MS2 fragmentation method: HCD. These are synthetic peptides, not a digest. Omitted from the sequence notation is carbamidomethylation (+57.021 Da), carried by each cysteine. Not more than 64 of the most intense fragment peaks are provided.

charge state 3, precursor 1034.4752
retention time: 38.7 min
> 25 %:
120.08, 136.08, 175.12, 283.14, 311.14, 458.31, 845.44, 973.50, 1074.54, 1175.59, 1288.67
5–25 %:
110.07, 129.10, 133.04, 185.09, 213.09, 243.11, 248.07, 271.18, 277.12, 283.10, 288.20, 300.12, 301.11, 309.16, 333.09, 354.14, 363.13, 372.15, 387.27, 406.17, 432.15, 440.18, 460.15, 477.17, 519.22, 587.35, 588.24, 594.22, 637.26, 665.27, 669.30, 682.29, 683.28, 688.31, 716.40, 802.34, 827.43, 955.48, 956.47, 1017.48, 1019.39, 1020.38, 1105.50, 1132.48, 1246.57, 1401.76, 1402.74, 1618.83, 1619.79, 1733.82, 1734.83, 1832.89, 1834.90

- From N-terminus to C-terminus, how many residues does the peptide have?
  It contains 27 residues.

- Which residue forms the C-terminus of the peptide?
  Arginine (R).

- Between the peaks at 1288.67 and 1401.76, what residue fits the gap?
  Taking the difference yields 113.09, in agreement with leucine or isoleucine (L/I), residue mass 113.08.

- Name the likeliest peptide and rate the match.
  YFEGNAPDSCKVDGCILTTQEEEAVIR
Confidence: firm, 99%

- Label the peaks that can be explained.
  [(283.14, "a2"), (136.08, "imm. Y"), (1175.59, "y10"), (1074.54, "y9"), (175.12, "y1"), (1288.67, "y11"), (120.08, "imm. F"), (311.14, "b2"), (845.44, "y7"), (458.31, "y4"), (973.50, "y8"), (588.24, "internal-PDSCK"), (587.35, "y5"), (716.40, "y6"), (283.10, "internal-EGN-18"), (288.20, "y2"), (682.29, "b6"), (277.12, "internal-FE"), (301.11, "internal-EGN"), (372.15, "internal-EGNA"), (1401.76, "y12"), (956.47, "y8-17"), (594.22, "b5-17"), (460.15, "internal-PDSC"), (387.27, "y3"), (440.18, "b3"), (333.09, "internal-DGC"), (271.18, "y2-17"), (300.12, "internal-PDS"), (827.43, "y7-18"), (213.09, "internal-PD"), (243.11, "internal-GNA"), (185.09, "internal-PD-28"), (133.04, "imm. C(cam)"), (248.07, "internal-SC")]

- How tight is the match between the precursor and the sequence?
  Taking 1034.4779 as the calculated m/z, the error equals -2.6 ppm.